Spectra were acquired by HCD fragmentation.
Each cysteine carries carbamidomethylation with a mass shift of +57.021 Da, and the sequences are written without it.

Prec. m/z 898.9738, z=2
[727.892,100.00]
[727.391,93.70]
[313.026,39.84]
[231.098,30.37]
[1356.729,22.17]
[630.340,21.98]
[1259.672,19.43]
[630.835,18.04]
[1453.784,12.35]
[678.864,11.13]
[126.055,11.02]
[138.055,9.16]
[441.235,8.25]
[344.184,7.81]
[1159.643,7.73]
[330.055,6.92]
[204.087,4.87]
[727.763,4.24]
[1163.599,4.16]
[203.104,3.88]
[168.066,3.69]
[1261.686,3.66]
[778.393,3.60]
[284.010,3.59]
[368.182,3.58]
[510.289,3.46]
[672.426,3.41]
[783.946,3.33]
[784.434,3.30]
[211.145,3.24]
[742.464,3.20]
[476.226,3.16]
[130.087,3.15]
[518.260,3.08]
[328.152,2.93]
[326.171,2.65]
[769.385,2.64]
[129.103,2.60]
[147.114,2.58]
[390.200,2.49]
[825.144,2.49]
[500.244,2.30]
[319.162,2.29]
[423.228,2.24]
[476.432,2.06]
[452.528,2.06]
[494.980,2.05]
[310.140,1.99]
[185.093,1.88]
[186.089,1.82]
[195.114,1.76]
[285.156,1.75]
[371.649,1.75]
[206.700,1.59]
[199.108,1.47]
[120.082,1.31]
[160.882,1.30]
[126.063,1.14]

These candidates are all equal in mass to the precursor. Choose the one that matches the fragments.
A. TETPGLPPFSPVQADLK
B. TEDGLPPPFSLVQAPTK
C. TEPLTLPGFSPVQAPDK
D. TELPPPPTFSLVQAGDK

Answer: D
b and y ion matches: 2 for A, 2 for B, 6 for C and 13 for D.

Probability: 0.99
Fragment annotation: 147.114 -> y1, 319.162 -> y3, 390.200 -> y4, 518.260 -> y5, 1259.672 -> y12, 630.340 -> y12²⁺, 1356.729 -> y13, 678.864 -> y13²⁺, 1453.784 -> y14, 727.391 -> y14²⁺, 231.098 -> b2, 344.184 -> b3, 441.235 -> b4, 129.103 -> y1-H2O, 130.087 -> y1-NH3, 500.244 -> y5-H2O, 326.171 -> b3-H2O, 423.228 -> b4-H2O, 1261.686 -> b12-H2O, 203.104 -> a2, 195.114 -> int PP, 199.108 -> int PT, 211.145 -> int LP, 120.082 -> imm. F, 727.892 -> y14²⁺ 13C